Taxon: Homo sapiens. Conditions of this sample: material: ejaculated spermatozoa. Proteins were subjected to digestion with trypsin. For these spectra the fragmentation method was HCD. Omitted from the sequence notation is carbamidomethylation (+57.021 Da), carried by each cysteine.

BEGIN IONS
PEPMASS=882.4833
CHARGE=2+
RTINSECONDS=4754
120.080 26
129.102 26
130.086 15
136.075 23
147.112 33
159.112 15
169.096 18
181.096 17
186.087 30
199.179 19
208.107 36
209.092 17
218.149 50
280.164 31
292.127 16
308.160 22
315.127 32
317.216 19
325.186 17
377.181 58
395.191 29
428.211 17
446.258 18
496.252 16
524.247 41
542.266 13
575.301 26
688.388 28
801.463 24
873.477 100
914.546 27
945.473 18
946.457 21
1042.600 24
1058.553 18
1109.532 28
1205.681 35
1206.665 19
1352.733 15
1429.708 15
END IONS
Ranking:
1) QPVSFYQLLLQ[+0.9840]EVAK 99%
Error: +0.9 ppm; Organism: Homo sapiens
Explained peaks: y1 147.112, y2 218.149, y3 317.216, y4 446.258, y5 575.301, y6 688.388, y7 801.463, y8 914.546, y9 1042.600, y10 1205.681, y11 1352.733, b3 325.186, y1-18 129.102, y1-17 130.086, b2-18 208.107, b2-17 209.092, b3-17 308.160, b4-17 395.191, b5-17 542.266, b8-18 945.473, b8-17 946.457, b9-18 1058.553, b12-18 1429.708, precursor-18^2 873.477, internal YQ 292.127, immonium F 120.080, immonium Y 136.075